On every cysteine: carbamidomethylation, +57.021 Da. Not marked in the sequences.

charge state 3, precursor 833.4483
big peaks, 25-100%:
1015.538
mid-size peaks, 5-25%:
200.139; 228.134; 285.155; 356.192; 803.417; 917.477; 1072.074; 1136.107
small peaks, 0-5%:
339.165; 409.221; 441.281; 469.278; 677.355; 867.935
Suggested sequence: NIGALPVVEGGQVVGIVSERDYAR
Probability: 0.90
Modified residues: none
Theoretical neutral mass: 2497.3289 Da
Matched intensity: 100%
Protein match: CBS domain-containing protein (PP_0202, Q88RD0)
Location: 37-60
Species: Pseudomonas putida
Neutral mass: 2497.323 Da
Order not fixed by the main ion series: N1-I2, P6-V7, G10-D21, Y22-R24
Peak assignments: 200.139 = a2, 228.134 = b2, 285.155 = b3, 339.165 = b4-NH3, 356.192 = b4, 409.221 = y3, 441.281 = a5, 469.278 = b5, 803.417 = y15++, 867.935 = y16++, 917.477 = y17++, 1015.538 = y19++, 1072.074 = y20++, 1136.107 = y22++

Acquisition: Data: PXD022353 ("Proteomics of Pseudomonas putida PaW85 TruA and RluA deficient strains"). Organism(s): Pseudomonas putida KT2440. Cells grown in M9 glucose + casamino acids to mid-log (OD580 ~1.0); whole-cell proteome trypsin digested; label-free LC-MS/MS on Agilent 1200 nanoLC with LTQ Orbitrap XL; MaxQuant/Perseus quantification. Conditions of this sample: strain: PaW85 (KT2440 isogenic); material: whole cells; genotype: rluA deletion; medium: M9 glucose + casamino acids; time: mid-log phase. Protease: trypsin. The mass spectrometer was LTQ Orbitrap XL.